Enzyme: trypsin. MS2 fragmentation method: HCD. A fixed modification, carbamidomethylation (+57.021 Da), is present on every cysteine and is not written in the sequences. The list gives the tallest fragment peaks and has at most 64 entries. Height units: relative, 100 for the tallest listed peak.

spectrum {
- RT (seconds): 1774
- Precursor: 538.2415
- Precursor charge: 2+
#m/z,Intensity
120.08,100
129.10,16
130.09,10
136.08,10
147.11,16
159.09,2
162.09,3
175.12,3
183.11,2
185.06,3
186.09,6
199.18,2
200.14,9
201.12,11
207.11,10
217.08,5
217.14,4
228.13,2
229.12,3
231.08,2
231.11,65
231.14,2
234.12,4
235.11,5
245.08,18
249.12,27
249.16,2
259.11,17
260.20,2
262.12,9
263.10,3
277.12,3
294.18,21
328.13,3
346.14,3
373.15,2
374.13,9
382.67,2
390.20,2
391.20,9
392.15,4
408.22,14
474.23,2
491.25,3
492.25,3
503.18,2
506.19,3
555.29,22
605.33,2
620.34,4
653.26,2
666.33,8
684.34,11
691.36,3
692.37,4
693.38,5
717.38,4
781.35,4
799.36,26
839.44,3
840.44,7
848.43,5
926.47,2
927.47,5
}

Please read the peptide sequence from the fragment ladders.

The precursor has m/z 538.2415 and charge 2+, which gives a neutral mass of 1074.468 Da.

The y series is read from the C-terminus and starts from water plus a proton (19.018):
y1 147.11: +128.09 = K
y2 294.18: +147.07 = F
y3 408.22: +114.04 = N
y4 555.29: +147.07 = F
y5 684.34: +129.05 = E
y6 799.36: +115.02 = D
What is left from the last y ion to MH+: 276.12 = a gap, perhaps E + F

Start at 1.007 (a proton) and follow the b series from the N-terminus:
b2 277.12: +276.11 = a gap, perhaps E + F
b3 392.15: +115.03 = D

Together the steps give [276.11]DEFNFK, with each open stretch written as its mass.

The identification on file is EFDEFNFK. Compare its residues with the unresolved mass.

EF weighs 276.111, for the gap of 276.11.
Total: 1074.466 Da calculated, 1074.468 Da from the precursor.

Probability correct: 0.99
Assigned peaks: 120.08 [imm(F)], 129.10 [y1-18], 130.09 [y1-17], 147.11 [y1], 234.12 [internal FN-28], 235.11 [internal FD-28], 245.08 [internal DE], 249.12 [a2], 259.11 [b2-18], 262.12 [internal FN], 263.10 [internal FD], 277.12 [b2], 294.18 [y2], 374.13 [b3-18], 391.20 [y3-17], 392.15 [b3], 408.22 [y3], 503.18 [b4-18], 506.19 [internal DEFN], 555.29 [y4], 666.33 [y5-18], 684.34 [y5], 781.35 [y6-18], 799.36 [y6]